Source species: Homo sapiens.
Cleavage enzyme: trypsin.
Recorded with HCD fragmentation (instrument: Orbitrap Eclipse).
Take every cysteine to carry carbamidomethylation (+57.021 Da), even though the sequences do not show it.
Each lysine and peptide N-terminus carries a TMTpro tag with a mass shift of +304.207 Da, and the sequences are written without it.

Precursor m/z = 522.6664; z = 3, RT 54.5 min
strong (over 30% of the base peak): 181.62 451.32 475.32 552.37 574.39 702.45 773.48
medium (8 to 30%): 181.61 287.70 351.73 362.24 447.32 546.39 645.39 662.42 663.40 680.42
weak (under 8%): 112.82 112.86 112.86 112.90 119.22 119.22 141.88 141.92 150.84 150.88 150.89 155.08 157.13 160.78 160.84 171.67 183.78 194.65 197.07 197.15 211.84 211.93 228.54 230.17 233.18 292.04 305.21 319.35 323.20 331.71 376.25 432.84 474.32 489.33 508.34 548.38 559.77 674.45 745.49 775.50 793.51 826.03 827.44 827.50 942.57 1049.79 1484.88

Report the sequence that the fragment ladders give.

The precursor m/z of 522.6664 at charge 3+ translates to a neutral mass of 1564.977 Da.

y ladder as read from the C-terminus, with water plus a proton (19.018) as the base:
y1 451.32: +432.30 = K(+304.21)
y2 552.37: +101.05 = T
y3 680.42: +128.05 = Q
y4 793.51: +113.09 = L/I
Spacing between the final y ion and MH+: 772.47 = a gap of unknown composition

For the b series, read from the N-terminus and start from a proton (1.007):
b1 362.24: +361.23 = G with the terminal +304.21
b2 475.32: +113.08 = L/I
b3 574.39: +99.07 = V
b4 702.45: +128.06 = Q
b5 773.48: +71.03 = A

Spectrum assigned to GLVQALQTK (calc. 1564.980 Da). Telling L from I takes more than these masses.

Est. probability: 99%
Assignments: {"tag ion": 305.21, "y3-H2O 2+": 331.71, "b1": 362.24, "a2": 447.32, "y1": 451.32, "b2": 475.32, "a3": 546.39, "y2": 552.37, "b3": 574.39, "y3-H2O": 662.42, "y3-NH3": 663.40, "a4": 674.45, "y3": 680.42, "b4": 702.45, "a5": 745.49, "b5": 773.48, "y4-H2O": 775.50, "y4": 793.51}